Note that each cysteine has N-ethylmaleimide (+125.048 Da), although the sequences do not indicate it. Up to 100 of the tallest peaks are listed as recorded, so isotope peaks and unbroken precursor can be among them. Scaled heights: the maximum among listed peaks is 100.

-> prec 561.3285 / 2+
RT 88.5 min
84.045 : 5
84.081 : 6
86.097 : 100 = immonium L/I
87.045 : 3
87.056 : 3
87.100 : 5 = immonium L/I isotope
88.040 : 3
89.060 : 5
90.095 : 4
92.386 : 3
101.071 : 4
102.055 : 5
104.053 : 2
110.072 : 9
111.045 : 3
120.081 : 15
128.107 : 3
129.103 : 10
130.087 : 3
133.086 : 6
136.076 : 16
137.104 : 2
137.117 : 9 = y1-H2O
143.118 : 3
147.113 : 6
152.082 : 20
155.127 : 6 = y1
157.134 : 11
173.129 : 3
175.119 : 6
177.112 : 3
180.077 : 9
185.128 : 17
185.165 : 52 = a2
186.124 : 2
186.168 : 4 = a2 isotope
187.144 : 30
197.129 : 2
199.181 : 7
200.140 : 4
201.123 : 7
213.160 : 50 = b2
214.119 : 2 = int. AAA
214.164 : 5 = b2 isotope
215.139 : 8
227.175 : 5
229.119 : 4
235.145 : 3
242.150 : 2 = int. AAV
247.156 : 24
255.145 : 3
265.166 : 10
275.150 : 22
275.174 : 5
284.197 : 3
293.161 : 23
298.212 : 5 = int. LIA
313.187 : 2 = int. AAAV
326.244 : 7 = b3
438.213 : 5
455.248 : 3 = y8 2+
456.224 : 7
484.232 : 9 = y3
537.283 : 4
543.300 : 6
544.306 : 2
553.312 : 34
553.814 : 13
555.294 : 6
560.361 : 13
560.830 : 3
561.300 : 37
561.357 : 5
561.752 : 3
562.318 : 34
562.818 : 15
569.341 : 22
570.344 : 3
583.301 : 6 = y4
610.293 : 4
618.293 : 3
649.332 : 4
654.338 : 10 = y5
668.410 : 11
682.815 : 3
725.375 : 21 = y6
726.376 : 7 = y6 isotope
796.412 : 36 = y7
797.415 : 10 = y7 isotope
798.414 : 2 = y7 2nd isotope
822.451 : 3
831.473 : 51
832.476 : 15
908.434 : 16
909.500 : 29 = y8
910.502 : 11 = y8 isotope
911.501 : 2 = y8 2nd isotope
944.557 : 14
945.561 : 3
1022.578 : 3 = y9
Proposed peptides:
1) VLIAAAVCTK[+8.0142] | 0.99
Chemical formula: C44[13C]6H88N10[15N]2O14S
Precursor mass error: +1.7 ppm
Bond coverage: 8 of 9
Protein: Coatomer subunit delta (deltaCOP, Q9W555)
Protein positions: 2-11
Neutral mass: 1120.642 Da

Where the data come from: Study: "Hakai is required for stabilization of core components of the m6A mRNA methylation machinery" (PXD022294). Organism(s): Drosophila melanogaster. S2R+ cells depleted by dsRNA over 6 days, MG132 for 6 h before RIPA lysis; SILAC heavy/light lysates mixed 1:1, in-gel trypsin digestion, C18 StageTips; LC-MS/MS on Q Exactive Plus, MaxQuant quantification. Cleaved with trypsin. Instrument used: Q Exactive Plus. Fragmentation used: HCD.